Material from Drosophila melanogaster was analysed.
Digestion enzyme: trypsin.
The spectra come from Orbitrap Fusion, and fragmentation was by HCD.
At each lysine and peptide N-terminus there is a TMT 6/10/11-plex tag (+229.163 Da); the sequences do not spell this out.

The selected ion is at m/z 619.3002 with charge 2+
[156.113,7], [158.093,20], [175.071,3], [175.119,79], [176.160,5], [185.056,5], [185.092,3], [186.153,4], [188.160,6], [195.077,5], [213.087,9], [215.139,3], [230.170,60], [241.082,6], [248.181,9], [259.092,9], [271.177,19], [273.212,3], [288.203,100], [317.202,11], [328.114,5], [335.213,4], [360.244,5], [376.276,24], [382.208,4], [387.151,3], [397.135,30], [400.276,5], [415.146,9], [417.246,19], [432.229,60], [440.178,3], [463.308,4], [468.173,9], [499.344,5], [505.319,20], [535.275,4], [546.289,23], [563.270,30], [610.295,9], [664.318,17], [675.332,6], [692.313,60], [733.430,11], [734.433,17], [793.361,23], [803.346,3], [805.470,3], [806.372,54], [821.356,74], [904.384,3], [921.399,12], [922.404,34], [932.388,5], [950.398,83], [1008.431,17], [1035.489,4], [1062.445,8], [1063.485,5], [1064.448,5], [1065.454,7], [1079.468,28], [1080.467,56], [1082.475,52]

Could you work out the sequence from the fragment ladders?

Precursor neutral mass is 1236.586 Da (m/z 619.3002, charge state 2+).

Series: y; read from: C-terminus; start: water plus a proton (19.018):
y1 175.119: +156.101 = R
y2 288.203: +113.084 = L/I
y3 417.246: +129.043 = E
y4 546.289: +129.043 = E
y5 675.332: +129.043 = E
y6 806.372: +131.040 = M
y7 921.399: +115.027 = D
From the end of the y ladder to the whole peptide (MH+): 316.19 = S with the terminal +229.16

b ladder (N-terminus first), start = proton (1.007):
b1 317.202: +316.195 = S with the terminal +229.16
b2 432.229: +115.027 = D
b3 563.270: +131.041 = M
b4 692.313: +129.043 = E
b5 821.356: +129.043 = E
b6 950.398: +129.042 = E
b7 1063.485: +113.087 = L/I
What is left from the last b ion to MH+ less water: 156.10 = R

The peptide SDMEEELR is the match, with a theoretical mass of 1236.586 Da. The masses do not tell L from I, so that choice is not read from the ladders.

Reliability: secure, 99%
Peak annotations: y1-NH3 (158.093); y1 (175.119); whole tag (230.170); internal EE-H2O (241.082); internal EE (259.092); y2-NH3 (271.177); y2 (288.203); b1 (317.202); y3 (417.246); b2 (432.229); a3 (535.275); y4 (546.289); b3 (563.270); parent-H2O++ (610.295); a4 (664.318); y5 (675.332); b4 (692.313); a5 (793.361); b5-H2O (803.346); y6 (806.372); b5 (821.356); y7 (921.399); a6 (922.404); b6-H2O (932.388); b6 (950.398); a7 (1035.489); b7 (1063.485)